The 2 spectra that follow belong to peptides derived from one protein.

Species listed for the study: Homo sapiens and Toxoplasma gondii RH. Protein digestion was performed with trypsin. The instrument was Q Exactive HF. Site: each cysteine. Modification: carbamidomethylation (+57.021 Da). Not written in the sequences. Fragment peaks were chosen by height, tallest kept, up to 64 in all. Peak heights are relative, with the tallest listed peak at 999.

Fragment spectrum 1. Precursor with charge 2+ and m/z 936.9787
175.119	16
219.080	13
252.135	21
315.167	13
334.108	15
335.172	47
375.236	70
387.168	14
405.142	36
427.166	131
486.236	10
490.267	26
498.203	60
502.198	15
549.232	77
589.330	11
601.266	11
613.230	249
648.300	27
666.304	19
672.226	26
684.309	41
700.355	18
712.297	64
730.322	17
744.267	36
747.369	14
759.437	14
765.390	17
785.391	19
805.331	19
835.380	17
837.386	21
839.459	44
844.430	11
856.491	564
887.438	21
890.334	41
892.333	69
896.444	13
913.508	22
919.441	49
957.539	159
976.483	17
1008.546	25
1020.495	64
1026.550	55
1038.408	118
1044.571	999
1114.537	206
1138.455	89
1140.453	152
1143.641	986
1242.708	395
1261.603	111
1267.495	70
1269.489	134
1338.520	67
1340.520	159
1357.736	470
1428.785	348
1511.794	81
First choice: EPAM(ox)ADVVSTPGLVDSIR (prob. 0.99)
Annotated peaks: 175.119 y1 | 219.080 int(AM(ox)) | 334.108 int(M(ox)AD) | 375.236 y3 | 387.168 int(PAM(ox)A) | 405.142 int(AM(ox)AD) | 427.166 b4-18 | 490.267 y4 | 498.203 b5-18 | 502.198 int(PAM(ox)AD) | 589.330 y5 | 601.266 int(PAM(ox)ADV) | 613.230 b6-18 | 712.297 b7-18 | 759.437 y7 | 839.459 y8-17 | 856.491 y8 | 957.539 y9 | 1044.571 y10 | 1143.641 y11 | 1242.708 y12 | 1357.736 y13 | 1428.785 y14

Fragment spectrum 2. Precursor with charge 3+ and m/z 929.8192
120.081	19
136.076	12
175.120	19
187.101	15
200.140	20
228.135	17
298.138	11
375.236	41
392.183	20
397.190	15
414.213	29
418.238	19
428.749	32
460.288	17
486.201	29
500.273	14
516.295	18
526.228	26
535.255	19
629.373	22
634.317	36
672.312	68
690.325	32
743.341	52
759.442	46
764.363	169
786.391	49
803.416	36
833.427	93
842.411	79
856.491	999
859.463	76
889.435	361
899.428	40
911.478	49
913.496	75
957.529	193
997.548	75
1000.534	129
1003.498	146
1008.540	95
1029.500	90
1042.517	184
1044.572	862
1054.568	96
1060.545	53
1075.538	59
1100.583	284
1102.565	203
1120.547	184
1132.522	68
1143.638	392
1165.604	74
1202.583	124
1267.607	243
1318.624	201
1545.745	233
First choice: QVWEFLKEPAMADVVSTPGLVDSIR (prob. 0.99)
Annotated peaks: 120.081 immonium F | 175.120 y1 | 200.140 a2 | 228.135 b2 | 298.138 int(EPA) | 375.236 y3 | 397.190 b3-17 | 414.213 b3 | 428.749 y8^2 | 486.201 int(PAMAD) | 526.228 b4-17 | 672.312 b5-18 | 690.325 b5 | 759.442 y7 | 764.363 b13-18^2 | 786.391 b6-17 | 803.416 b6 | 856.491 y8 | 913.496 b7-18 | 957.529 y9 | 1044.572 y10 | 1060.545 b8 | 1143.638 y11 | 1545.745 b13

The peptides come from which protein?
Eukaryotic translation initiation factor 3 subunit K (BN1205_072805, A0A125YTI3, Toxoplasma gondii).

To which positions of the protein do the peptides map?
QVWEFLKEPAMADVVSTPGLVDSIR (124-148), EPAMADVVSTPGLVDSIR (131-148).

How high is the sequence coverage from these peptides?
covered=25; length=269 residues; coverage=9%